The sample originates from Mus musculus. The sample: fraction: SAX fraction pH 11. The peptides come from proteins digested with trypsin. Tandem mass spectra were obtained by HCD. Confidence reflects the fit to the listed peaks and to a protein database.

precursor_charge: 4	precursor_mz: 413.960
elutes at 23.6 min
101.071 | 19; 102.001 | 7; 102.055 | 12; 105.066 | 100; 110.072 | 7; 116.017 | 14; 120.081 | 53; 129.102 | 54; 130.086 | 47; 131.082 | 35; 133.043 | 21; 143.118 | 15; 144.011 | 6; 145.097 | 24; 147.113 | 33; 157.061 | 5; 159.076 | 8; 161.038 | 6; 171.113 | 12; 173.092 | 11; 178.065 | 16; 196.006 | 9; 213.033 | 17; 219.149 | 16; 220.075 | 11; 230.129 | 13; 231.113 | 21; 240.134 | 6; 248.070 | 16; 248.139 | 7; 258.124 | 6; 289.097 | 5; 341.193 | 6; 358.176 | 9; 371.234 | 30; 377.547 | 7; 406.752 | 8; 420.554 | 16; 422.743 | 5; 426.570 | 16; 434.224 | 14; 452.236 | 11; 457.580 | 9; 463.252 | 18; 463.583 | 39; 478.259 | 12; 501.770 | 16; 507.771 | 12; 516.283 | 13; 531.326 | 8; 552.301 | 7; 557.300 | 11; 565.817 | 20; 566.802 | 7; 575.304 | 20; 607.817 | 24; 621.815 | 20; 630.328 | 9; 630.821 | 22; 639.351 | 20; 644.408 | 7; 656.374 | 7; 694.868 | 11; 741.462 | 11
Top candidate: SC(+57.02)QFVAVRRDTGEK [high, 90%]
Chemical formula: C68H113N23O23S | Calculated monoisotopic mass: 1651.8100 Da | Share of listed intensity explained: 36% | Protein: Bifunctional glutamate/proline--tRNA ligase (Eprs1, Q8CGC7) | Residues: 1376-1389 | Precursor neutral mass: 1651.811 Da
Assigned peaks: 147.113 = y1; 434.224 = y4; 516.283 = y9^2; 565.817 = y10^2; 377.547 = y10^3; 639.351 = y11^2; 426.570 = y11^3; 248.070 = b2; 129.102 = y1-H2O; 130.086 = y1-NH3; 507.771 = y9-NH3^2; 557.300 = y10-NH3^2; 694.868 = y12-NH3^2; 220.075 = a2; 101.071 = Q immonium; 102.055 = E immonium; 120.081 = F immonium; 133.043 = C(cam) immonium